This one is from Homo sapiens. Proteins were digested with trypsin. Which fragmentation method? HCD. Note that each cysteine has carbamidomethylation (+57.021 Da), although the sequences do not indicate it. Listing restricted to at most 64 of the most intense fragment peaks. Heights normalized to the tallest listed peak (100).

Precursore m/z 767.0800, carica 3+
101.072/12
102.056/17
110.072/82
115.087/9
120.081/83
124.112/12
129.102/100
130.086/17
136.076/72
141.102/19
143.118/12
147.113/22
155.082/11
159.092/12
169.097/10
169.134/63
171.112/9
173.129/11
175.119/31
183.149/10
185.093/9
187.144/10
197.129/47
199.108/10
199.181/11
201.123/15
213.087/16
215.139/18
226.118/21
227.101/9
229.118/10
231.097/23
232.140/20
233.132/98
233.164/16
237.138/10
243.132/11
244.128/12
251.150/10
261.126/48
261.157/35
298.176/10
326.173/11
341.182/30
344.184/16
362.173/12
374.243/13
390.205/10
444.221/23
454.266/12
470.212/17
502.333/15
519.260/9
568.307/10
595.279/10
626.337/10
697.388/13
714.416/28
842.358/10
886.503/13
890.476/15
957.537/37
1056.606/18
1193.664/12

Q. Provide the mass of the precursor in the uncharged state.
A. The calculation (m/z − 1.00728) × 3 returns 2298.218 Da.

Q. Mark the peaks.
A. 147.113 (y1), 261.157 (y2), 374.243 (y3), 502.333 (y4), 714.416 (y6), 886.503 (y8), 957.537 (y9), 1056.606 (y10), 1193.664 (y11), 261.126 (b2), 362.173 (b3), 129.102 (y1-H2O), 130.086 (y1-NH3), 244.128 (y2-NH3), 697.388 (y6-NH3), 197.129 (b2-CH4SO), 298.176 (b3-CH4SO), 233.132 (a2), 326.173 (internal LTE-H2O), 341.182 (internal PDK), 344.184 (internal LTE), 390.205 (internal LFE), 454.266 (internal PDKL), 568.307 (internal PDKLN), 102.056 (Imm-E), 110.072 (Imm-H), 120.081 (Imm-F)

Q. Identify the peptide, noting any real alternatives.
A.
- M[Oxidation]LTELLFELHVAATPDKLNK, probable, 90%